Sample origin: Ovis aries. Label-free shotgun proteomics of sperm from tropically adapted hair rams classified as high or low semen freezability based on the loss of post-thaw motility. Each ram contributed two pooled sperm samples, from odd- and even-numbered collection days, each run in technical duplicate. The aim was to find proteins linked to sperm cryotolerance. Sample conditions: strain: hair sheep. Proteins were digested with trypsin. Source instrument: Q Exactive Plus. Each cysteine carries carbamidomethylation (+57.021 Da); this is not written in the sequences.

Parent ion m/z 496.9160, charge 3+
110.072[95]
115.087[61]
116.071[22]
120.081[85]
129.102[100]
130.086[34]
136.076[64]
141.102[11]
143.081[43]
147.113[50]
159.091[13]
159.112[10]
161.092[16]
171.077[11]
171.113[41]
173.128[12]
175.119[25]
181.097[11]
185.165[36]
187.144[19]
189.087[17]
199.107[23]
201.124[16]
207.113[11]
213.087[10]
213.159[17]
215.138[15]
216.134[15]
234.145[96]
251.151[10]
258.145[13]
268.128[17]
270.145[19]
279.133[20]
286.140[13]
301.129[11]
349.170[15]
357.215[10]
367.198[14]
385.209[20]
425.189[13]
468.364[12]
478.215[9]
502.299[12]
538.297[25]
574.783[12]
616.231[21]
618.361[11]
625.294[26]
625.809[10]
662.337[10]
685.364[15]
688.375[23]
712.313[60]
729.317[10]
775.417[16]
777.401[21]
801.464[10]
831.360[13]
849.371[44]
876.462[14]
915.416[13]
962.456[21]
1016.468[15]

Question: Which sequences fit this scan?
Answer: AAPTSVLHSFEDSK - confident, 99%

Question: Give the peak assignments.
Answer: 147.113 is y1 +K, 234.145 is y2 +S, 349.170 is y3 +D, 478.215 is y4 +E, 712.313 is y6 +SF, 849.371 is y7 +H, 425.189 is y7 2+, 962.456 is y8 +L, 574.783 is y10 2+ +SV, 143.081 is b2 +AA, 129.102 is y1-H2O, 130.086 is y1-NH3, 216.134 is y2-H2O, 831.360 is y7-H2O, 115.087 is a2, 161.092 is internal TS-CO, 171.077 is internal TS-H2O, 171.113 is internal PT-CO, 181.097 is internal PT-H2O, 185.165 is internal VL-CO, 189.087 is internal TS, 199.107 is internal PT, 213.159 is internal VL, 251.151 is internal LH, 268.128 is internal PTS-H2O, 270.145 is internal APT, 286.140 is internal PTS, 385.209 is internal PTSV, 110.072 is Imm-H, 120.081 is Imm-F

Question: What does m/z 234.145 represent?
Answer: Assignment for m/z 234.145: y2, i.e. the last 2 residues (SK), charge 1+.

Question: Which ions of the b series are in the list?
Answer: b2.

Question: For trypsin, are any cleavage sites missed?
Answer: None were missed.

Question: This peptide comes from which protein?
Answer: Lipocalin 12 (LCN12, A0AC11ALZ3), residues 26 to 39.